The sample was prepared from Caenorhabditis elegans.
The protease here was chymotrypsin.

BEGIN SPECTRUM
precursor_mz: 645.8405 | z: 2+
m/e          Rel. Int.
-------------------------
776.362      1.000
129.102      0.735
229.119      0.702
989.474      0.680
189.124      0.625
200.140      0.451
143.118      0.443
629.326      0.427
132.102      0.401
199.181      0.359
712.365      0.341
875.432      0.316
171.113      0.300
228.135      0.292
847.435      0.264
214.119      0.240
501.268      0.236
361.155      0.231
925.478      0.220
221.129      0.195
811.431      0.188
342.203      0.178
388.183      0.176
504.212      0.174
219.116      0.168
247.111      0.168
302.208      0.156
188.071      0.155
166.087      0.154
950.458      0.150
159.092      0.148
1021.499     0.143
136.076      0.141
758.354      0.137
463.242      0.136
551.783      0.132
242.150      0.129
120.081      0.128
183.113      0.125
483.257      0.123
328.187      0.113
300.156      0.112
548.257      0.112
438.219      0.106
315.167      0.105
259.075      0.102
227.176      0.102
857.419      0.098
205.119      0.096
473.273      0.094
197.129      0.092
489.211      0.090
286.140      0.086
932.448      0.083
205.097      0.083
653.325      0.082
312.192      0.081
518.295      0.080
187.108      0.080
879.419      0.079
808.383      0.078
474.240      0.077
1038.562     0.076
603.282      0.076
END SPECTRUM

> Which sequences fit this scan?
GSKDLQM(+15.99)VNIGL - 99%

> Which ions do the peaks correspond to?
132.102: y1
171.113: y2-H2O
189.124: y2
302.208: y3
315.167: b6^2
361.155: internal M(+15.99)VN
388.183: b4
438.219: b8^2
473.273: a5
474.240: internal M(+15.99)VNI
483.257: b5-H2O
489.211: internal QM(+15.99)VN
501.268: b5
504.212: internal DLQM(+15.99)
551.783: b10^2
629.326: b6
712.365: b7-CH4SO
758.354: b7-H2O
776.362: b7
811.431: b8-CH4SO
847.435: a8
857.419: b8-H2O
875.432: b8
925.478: b9-CH4SO
989.474: b9
1038.562: b10-CH4SO